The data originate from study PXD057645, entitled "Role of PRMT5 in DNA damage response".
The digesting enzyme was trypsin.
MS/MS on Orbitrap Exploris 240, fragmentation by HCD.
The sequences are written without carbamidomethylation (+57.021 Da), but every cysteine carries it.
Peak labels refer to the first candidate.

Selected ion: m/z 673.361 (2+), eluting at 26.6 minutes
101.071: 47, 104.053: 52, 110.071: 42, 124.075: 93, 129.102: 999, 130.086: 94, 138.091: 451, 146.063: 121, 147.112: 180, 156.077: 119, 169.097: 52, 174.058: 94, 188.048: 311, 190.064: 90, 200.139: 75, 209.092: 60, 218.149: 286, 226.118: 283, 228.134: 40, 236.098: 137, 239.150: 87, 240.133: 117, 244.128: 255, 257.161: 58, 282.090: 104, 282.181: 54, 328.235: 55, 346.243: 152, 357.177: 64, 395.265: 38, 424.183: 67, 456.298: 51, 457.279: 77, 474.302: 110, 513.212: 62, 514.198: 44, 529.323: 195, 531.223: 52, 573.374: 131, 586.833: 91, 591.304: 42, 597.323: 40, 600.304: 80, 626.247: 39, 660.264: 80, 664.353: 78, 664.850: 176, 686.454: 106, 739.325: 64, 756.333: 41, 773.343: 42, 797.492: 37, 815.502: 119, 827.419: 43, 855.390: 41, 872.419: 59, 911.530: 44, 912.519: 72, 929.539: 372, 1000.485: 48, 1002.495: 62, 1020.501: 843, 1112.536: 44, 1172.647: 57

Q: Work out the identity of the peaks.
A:
147.112	y1
218.149	y2
346.243	y3
474.302	y4
573.374	y5
686.454	y6
815.502	y7
929.539	y8
529.323	y9^2
1172.647	y10
586.833	y10^2
174.058	b1
531.223	b4
660.264	b5
773.343	b6
872.419	b7
1000.485	b8
600.304	b10^2
129.102	y1-H2O
130.086	y1-NH3
200.139	y2-H2O
328.235	y3-H2O
457.279	y4-NH3
797.492	y7-H2O
911.530	y8-H2O
912.519	y8-NH3
513.212	b4-H2O
514.198	b4-NH3
756.333	b6-NH3
855.390	b7-NH3
591.304	b10-H2O^2
146.063	a1
664.353	parent-H2O^2
664.850	parent-NH3^2
357.177	int. NEL
101.071	imm Q
104.053	imm M

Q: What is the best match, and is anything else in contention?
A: [Acetyl]-MDKNELVQKAK
Posterior probability: 0.99

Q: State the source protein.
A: 14-3-3 protein zeta/delta (YWHAZ, P63104), residues 1 to 11.

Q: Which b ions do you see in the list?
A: b1, b4, b5, b6, b7, b8 and b10.